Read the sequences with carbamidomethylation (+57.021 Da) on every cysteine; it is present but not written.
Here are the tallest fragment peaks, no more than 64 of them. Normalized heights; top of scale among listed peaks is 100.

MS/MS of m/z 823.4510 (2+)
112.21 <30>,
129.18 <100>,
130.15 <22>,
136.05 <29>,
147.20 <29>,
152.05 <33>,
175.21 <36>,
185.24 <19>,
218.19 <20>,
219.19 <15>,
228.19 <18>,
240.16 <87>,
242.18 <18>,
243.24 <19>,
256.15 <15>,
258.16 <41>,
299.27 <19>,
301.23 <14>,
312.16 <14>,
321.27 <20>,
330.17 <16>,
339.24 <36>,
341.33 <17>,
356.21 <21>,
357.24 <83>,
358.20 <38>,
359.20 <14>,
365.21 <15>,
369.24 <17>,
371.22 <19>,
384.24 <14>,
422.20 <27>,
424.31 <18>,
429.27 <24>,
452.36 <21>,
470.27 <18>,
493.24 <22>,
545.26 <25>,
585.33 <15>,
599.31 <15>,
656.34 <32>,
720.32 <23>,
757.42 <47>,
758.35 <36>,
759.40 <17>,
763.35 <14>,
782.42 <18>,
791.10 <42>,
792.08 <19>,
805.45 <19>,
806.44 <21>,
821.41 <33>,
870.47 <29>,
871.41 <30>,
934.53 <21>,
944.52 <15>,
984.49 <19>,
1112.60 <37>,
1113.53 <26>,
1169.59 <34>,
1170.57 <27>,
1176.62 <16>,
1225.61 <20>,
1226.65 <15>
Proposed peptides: {"EKVINQLTGGLAGM[Oxidation]AK": "firm, 99%"}
Modifications: oxidation on M14
Error: +0.3 ppm
Intensity explained: 35%
Backbone bonds with an ion: 11 of 15
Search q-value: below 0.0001
Source protein: Dihydrolipoyl dehydrogenase (lpdA, P0A9P2)
Protein's organism: Escherichia coli
Neutral mass: 1644.887 Da
Stretches of unproven order: E1-K2, N5-Q6, G9-L11
Matched peaks:
147.20 y_1
218.19 y_2
365.21 y_3
422.20 y_4
493.24 y_5
720.32 y_8
821.41 y_9
934.53 y_10
1176.62 y_12
258.16 b_2
357.24 b_3
470.27 b_4
129.18 y_1-H2O
240.16 b_2-H2O
339.24 b_3-H2O
452.36 b_4-H2O

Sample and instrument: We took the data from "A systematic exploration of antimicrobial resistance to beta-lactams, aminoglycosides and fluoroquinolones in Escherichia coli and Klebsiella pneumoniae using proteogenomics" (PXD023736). Source species: Escherichia coli. The protease here was trypsin. Mass spectrometer Orbitrap Fusion Lumos, fragmentation HCD. Low-resolution MS/MS; allow 0.5 m/z on fragment masses.